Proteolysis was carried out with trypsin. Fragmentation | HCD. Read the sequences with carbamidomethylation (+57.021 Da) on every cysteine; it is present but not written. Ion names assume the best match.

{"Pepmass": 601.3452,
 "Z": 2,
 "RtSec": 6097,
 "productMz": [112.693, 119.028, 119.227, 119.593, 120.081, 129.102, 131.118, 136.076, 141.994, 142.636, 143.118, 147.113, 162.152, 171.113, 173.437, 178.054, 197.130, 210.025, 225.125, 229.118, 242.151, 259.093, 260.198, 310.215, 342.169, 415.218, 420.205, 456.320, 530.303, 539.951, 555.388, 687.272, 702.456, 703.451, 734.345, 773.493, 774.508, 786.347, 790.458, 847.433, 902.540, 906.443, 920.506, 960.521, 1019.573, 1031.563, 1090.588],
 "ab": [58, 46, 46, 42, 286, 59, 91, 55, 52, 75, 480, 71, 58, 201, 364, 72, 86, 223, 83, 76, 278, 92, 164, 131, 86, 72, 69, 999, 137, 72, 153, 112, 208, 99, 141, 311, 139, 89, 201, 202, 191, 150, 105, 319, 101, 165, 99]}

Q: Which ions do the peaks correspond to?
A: 147.113 = y1, 260.198 = y2, 456.320 = y4, 555.388 = y5, 702.456 = y6, 773.493 = y7, 902.540 = y8, 171.113 = b2, 129.102 = y1-H2O, 143.118 = a2, 197.130 = internal VP, 229.118 = internal VE, 259.093 = internal EE, 310.215 = internal PVI, 120.081 = Imm-F

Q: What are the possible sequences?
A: AVEEAFVPVIK - 0.99

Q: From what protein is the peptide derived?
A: Poly(A) polymerase alpha (PAPOLA, P51003), residues 148 to 158; the same sequence is also encoded elsewhere (other genes: 1).